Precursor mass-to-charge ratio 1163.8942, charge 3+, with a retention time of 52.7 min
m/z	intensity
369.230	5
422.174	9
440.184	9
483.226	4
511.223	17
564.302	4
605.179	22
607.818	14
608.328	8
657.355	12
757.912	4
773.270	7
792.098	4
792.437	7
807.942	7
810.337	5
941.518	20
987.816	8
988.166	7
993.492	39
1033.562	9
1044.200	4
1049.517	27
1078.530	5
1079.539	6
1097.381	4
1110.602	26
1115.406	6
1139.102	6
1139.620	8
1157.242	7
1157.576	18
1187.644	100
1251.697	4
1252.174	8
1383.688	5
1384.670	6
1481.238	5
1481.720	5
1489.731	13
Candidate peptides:
1) QGSSPAPDSC(+57.02)QPGPGPSPGLTSIVSGTSEDLRPPR at M+1 40%
2) Q(+0.98)GSSPAPDSC(+57.02)QPGPGPSPGLTSIVSGTSEDLRPPR 30%
3) QGSSPAPDSC(+57.02)Q(+0.98)PGPGPSPGLTSIVSGTSEDLRPPR 20%
Protein's organism: Homo sapiens; Observed mass: 3488.661 Da (M+1 peak)
Fragment matches, assuming the first:
369.230	5	y3+
422.174	9	?
440.184	9	b5-NH3+
483.226	4	?
511.223	17	b6-NH3+
564.302	4	y10++
605.179	22	?
607.818	14	y11++
608.328	8	?
657.355	12	y12++
757.912	4	?
773.270	7	?
792.098	4	?
792.437	7	?
807.942	7	y15++
810.337	5	b9-NH3+
941.518	20	y18++
987.816	8	?
988.166	7	?
993.492	39	?
1033.562	9	y20++
1044.200	4	?
1049.517	27	?
1078.530	5	?
1079.539	6	?
1097.381	4	?
1110.602	26	y22++
1115.406	6	?
1139.102	6	y23++
1139.620	8	?
1157.242	7	?
1157.576	18	parent-H2O+++
1187.644	100	y24++
1251.697	4	?
1252.174	8	?
1383.688	5	?
1384.670	6	?
1481.238	5	y29++
1481.720	5	?
1489.731	13	?

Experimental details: organism=Homo sapiens. Fragmented by HCD.